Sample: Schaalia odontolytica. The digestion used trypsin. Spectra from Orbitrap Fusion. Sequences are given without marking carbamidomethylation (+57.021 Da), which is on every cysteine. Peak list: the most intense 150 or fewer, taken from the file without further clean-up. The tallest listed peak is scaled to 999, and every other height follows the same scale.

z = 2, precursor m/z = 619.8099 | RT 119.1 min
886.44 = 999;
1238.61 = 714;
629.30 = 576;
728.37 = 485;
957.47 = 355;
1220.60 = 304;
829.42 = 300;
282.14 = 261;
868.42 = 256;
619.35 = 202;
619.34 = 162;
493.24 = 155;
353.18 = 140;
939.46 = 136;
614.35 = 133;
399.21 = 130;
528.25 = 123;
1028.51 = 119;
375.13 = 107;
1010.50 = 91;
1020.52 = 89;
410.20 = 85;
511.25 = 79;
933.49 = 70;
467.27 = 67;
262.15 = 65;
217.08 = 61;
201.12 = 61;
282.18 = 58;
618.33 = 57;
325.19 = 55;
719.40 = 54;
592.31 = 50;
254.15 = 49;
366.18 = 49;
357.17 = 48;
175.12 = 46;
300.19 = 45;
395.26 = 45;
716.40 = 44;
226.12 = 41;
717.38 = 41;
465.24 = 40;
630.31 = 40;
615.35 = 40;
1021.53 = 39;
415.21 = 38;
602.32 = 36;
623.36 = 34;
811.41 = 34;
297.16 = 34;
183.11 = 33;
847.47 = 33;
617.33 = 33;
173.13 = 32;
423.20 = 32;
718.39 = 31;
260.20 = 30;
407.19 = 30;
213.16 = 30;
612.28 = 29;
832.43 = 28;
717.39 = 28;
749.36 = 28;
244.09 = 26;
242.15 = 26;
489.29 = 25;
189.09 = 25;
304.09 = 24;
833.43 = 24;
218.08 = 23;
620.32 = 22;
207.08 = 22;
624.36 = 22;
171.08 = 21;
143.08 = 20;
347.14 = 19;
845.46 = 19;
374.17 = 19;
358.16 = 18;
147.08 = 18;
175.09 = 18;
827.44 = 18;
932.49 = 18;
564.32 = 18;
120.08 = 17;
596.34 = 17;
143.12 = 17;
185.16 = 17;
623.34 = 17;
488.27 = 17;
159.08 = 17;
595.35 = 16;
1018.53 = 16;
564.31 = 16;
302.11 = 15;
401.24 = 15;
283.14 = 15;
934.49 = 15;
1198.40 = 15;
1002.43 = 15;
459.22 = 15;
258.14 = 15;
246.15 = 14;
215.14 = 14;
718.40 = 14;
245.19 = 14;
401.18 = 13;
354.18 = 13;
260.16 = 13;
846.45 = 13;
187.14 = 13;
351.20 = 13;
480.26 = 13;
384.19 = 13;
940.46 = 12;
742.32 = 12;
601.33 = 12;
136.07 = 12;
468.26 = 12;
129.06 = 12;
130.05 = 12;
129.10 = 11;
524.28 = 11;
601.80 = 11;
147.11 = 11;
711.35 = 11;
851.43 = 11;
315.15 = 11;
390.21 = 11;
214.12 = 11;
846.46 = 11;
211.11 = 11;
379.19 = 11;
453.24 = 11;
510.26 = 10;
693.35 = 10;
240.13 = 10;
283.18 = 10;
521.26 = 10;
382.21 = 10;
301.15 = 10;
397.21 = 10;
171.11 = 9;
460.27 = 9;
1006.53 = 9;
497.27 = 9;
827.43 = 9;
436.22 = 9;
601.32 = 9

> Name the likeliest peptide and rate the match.
- (pyro)-QVAAGTVTEHSR: 99%

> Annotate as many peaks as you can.
| m/z | ion |
|---|---|
| 129.06 | int AG |
| 143.08 | int AA |
| 143.12 | int VA-28 |
| 159.08 | int GT |
| 171.11 | int VA |
| 173.13 | int TV-28 |
| 175.12 | y1 |
| 183.11 | a2 |
| 201.12 | int TV |
| 211.11 | b2 |
| 240.13 | int GTV-18 |
| 242.15 | int VAA |
| 254.15 | a3 |
| 258.14 | int GTV |
| 262.15 | y2 |
| 282.14 | b3 |
| 301.15 | int AAGT |
| 325.19 | a4 |
| 353.18 | b4 |
| 399.21 | y3 |
| 410.20 | b5 |
| 415.21 | y7^2 |
| 493.24 | b6-18 |
| 511.25 | b6 |
| 528.25 | y4 |
| 592.31 | b7-18 |
| 629.30 | y5 |
| 630.31 | y5 isotope |
| 728.37 | y6 |
| 811.41 | y7-18 |
| 829.42 | y7 |
| 868.42 | y8-18 |
| 886.44 | y8 |
| 939.46 | y9-18 |
| 957.47 | y9 |
| 1010.50 | y10-18 |
| 1028.51 | y10 |
| 1238.61 | prec |

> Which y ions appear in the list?
y1, y2, y3, y4, y5, y6, y7, y8, y9 and y10.

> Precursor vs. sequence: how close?
The m/z should be 619.8098 in theory, so the error is +0.1 ppm.